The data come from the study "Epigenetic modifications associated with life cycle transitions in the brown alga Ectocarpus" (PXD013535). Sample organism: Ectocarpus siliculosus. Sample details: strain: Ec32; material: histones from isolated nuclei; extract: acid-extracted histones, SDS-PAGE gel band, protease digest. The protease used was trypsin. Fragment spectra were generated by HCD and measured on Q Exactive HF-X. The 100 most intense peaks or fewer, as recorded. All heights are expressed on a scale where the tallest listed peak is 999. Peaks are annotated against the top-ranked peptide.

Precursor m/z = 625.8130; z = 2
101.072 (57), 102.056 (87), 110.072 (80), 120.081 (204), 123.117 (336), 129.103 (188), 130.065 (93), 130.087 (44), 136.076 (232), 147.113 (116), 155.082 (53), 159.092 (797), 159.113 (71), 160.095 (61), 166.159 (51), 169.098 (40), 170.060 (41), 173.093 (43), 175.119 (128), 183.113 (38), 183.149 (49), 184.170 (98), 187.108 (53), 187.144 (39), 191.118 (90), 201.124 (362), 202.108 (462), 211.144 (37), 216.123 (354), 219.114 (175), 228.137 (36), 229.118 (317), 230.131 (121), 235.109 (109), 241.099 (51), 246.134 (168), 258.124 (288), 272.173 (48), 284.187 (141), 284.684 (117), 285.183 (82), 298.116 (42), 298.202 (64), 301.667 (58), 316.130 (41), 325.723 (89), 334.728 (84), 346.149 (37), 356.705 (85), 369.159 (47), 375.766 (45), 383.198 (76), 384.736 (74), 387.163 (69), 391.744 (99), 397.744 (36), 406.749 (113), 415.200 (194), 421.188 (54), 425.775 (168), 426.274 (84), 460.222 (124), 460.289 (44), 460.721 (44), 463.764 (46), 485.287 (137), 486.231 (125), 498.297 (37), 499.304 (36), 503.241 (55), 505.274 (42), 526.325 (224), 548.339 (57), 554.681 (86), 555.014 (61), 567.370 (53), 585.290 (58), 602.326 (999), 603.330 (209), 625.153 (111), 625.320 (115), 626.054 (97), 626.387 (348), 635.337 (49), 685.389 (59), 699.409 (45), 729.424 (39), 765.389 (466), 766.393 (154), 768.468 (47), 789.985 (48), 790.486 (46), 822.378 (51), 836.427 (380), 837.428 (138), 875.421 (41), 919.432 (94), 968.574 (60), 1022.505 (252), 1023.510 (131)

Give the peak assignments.
imm. Q 101.072; imm. E 102.056; imm. Y 136.076; imm. W 159.092; imm. W 13C 160.095; y_1 175.119; a_2 201.124; b_2 229.118; y_5++ 301.667; y_6++ 383.198; b_3 415.200; WAY internal 421.188; b_4 486.231; y_8-NH3++ 503.241; y_4 505.274; y_5 602.326; y_5 13C 603.330; y_6 765.389; y_6 13C 766.393; y_7 836.427; y_7 13C 837.428; y_8 1022.505; y_8 13C 1023.510

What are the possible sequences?
VEWAYPTQTR
Conf.: 0.99

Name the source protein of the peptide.
Imm downregulated 15 (Esi_0008_0225, D7G761), residues 219 to 228.